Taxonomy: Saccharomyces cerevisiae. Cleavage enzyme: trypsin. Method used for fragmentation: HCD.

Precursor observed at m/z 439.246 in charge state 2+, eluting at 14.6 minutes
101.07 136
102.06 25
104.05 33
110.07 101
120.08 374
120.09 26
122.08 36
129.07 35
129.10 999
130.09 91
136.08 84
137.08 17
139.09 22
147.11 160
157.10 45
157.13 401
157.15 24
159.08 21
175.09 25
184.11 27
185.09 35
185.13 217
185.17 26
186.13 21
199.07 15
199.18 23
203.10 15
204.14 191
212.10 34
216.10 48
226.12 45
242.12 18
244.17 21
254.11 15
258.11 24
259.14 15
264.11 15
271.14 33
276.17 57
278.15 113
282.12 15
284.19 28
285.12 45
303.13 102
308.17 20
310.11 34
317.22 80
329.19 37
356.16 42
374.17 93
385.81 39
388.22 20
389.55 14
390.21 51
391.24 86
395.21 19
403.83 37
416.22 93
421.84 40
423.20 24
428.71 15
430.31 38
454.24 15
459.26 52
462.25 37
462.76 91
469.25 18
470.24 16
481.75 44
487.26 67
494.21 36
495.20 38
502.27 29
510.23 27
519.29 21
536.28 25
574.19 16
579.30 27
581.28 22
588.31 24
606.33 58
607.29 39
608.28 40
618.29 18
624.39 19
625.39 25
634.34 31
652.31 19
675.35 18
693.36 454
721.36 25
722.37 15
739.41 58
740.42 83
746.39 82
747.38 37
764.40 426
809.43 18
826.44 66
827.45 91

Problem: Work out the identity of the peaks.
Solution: 101.07 [imm Q] | 104.05 [imm M] | 129.10 [y1-H2O] | 130.09 [y1-NH3] | 147.11 [y1] | 157.13 [a2] | 185.13 [b2] | 244.17 [a3] | 278.15 [y2] | 285.12 [int SSQ-H2O] | 303.13 [int SSQ] | 329.19 [int SQI] | 374.17 [int ASSQ] | 391.24 [y3] | 416.22 [int SSQI] | 459.26 [a5] | 469.25 [b5-H2O] | 487.26 [b5] | 502.27 [y4-NH3] | 519.29 [y4] | 588.31 [y5-H2O] | 606.33 [y5] | 675.35 [y6-H2O] | 693.36 [y6] | 746.39 [y7-H2O] | 747.38 [y7-NH3] | 764.40 [y7]

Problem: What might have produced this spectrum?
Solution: IASSQIMK
How sure: almost certain, 99%

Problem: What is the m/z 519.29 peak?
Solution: The signal at m/z 519.29 is annotated y4: the last 4 residues (QIMK), charge 1+.

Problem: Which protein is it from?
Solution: Large ribosomal subunit protein bL19m (IMG1, P25626), residues 35 to 42.